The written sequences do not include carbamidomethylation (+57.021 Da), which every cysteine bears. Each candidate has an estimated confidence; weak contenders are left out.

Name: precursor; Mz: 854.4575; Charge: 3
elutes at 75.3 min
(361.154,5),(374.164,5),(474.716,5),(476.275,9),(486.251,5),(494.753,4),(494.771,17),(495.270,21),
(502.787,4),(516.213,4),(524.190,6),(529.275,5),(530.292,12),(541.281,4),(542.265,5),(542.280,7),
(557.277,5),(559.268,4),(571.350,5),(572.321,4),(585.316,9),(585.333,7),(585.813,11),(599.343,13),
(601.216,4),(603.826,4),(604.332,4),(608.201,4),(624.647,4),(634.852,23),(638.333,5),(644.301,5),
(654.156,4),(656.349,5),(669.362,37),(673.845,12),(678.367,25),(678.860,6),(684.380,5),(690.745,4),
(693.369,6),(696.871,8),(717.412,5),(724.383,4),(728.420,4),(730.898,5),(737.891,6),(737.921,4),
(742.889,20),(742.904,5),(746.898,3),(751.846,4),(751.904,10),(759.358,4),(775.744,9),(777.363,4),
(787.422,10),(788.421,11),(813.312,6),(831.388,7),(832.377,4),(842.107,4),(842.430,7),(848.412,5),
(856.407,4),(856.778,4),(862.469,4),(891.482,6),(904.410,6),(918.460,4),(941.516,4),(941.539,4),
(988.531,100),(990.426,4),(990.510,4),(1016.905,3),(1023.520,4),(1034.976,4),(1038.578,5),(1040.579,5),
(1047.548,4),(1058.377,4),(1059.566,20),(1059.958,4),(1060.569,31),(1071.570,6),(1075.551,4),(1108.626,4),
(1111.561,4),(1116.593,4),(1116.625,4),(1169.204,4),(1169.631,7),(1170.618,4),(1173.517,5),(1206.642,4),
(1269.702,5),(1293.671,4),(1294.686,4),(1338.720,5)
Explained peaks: 476.28 [y4+], 604.33 [y5+ +Q], 717.41 [y6+ +L], 891.48 [y8+ +SS], 988.53 [y9+ +P], 494.77 [y9++], 1059.57 [y10+ +A], 530.29 [y10++], 1206.64 [y11+ +F], 603.83 [y11++], 1293.67 [y12+ +S], 696.87 [y13++ +V], 1116.59 [y21++], 486.25 [b5+], 599.34 [b6+ +L], 1169.63 [b11+], 585.32 [b11++], 634.85 [b12++ +V], 678.37 [b13++ +S], 751.90 [b14++ +F], 787.42 [b15++ +A], 638.33 [y12-H2O++], 737.89 [y14-NH3++], 1338.72 [b13-NH3+], 669.36 [b13-H2O++], 742.89 [b14-H2O++], 571.35 [a6+], 542.27 [int. PN(deam)MVV], 495.27 [y9++ 13C], 585.81 [b11++ 13C]
Best match: VETGVLKPN(deam)MVVSFAPSSLQTEVK
Est. probability: 85%
Competing matches: anything else (prob. 15%)
Chemical formula: C114H189N27O37S | Theoretical neutral mass: 2560.3458 Da | Share of listed intensity explained: 53% | Bond coverage: 12 of 23 | Protein match: Elongation factor 1-alpha (XAT740_LOCUS48104, A0A816B8C7) | Measured neutral mass: 2560.351 Da

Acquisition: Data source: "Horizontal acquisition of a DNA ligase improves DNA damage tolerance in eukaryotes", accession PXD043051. Origin (species): Adineta vaga. The peptides come from proteins digested with trypsin. Instrument of acquisition: timsTOF Pro.